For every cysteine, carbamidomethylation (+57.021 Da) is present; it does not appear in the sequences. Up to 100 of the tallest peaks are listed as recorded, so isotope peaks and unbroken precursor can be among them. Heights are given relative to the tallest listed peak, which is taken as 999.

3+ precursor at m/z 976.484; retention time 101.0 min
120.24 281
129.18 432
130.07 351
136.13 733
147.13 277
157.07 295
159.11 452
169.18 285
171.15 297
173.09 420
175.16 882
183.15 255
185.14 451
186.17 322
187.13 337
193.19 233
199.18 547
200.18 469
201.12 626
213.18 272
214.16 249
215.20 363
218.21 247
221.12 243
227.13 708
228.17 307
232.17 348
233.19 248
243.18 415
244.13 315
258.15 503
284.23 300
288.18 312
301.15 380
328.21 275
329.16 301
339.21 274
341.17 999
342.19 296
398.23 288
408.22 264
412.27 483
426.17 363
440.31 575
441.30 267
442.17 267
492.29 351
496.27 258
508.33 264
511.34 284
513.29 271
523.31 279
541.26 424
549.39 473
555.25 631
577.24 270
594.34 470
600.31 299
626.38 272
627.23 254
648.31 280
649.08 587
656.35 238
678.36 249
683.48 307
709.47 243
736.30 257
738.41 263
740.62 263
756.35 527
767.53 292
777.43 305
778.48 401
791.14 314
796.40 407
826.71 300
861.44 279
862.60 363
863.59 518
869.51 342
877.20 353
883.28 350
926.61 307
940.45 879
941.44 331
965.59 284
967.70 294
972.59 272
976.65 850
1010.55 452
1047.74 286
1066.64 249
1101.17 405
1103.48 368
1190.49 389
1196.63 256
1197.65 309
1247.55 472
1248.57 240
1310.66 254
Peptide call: IEASAQGVIITNVLAAEGSYGSSDQYAGR, probability 99%
Formula: C125H199N35O46; Calculated monoisotopic mass: 2926.4308 Da; Intensity explained: 26%; Taxon: Mycolicibacterium smegmatis; Observed mass: 2926.430 Da; Order not shown by the fragments: I1-E2, A3-Q6, G7-V8, I9-N12, V13-E17, Q25-A27
Peak annotations:
175.16  y1 +R
232.17  y2 +G
594.34  y5 +QYA
709.47  y6 +D
796.40  y7 +S
883.28  y8 +S
940.45  y9 +G
1103.48  y10 +Y
1190.49  y11 +S
1247.55  y12 +G
243.18  b2 +IE
600.31  b6
756.35  b8 +GV
1197.65  b12
738.41  b8-H2O
965.59  b10-NH3
767.53  b16-H2O++
215.20  a2
869.51  b9 or b18++
1066.64  b11-NH3 or b22++
136.13  immonium Y
941.44  y9 isotope
1248.57  y12 isotope

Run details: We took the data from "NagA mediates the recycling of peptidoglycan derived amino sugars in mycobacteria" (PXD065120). The sample was taken from Mycolicibacterium smegmatis. Experimental condition: material: whole cells; medium: Middlebrook 7H9; time: mid-exponential phase (OD600 0.8); genotype: wild type. Enzyme used for proteolysis: trypsin. The mass spectrometer was Orbitrap Fusion. Low-resolution MS/MS; allow 0.5 m/z on fragment masses.